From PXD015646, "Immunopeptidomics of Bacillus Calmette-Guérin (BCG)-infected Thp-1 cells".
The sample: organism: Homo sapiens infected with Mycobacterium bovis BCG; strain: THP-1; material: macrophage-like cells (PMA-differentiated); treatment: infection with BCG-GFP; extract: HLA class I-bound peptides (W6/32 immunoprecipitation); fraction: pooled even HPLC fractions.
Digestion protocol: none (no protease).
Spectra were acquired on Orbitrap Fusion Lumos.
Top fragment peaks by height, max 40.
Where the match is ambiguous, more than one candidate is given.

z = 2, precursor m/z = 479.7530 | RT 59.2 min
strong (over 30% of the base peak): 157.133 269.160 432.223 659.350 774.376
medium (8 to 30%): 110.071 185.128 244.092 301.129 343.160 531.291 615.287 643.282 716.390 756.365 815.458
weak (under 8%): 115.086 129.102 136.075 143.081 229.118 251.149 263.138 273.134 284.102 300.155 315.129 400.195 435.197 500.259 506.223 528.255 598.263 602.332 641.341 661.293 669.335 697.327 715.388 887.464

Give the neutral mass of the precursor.
957.491 Da, calculated as (m/z − 1.00728) × 2.

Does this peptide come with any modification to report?
No, nothing to report.

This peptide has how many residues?
9 residues.

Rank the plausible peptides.
ALDGAVYHL, confident, 99%

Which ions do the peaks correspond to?
269.16 is y2, 432.22 is y3, 531.29 is y4, 602.33 is y5, 659.35 is y6, 774.38 is y7, 887.46 is y8, 185.13 is b2, 300.16 is b3, 251.15 is y2-H2O, 756.37 is y7-H2O, 157.13 is a2, 229.12 is LD internal, 244.09 is DGA internal, 263.14 is VY internal, 273.13 is YH-CO internal, 301.13 is YH internal, 343.16 is DGAV internal, 400.20 is VYH internal, 110.07 is immonium H, 136.08 is immonium Y

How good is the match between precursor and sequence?
Calculated m/z 479.7533 implies an error of -0.6 ppm.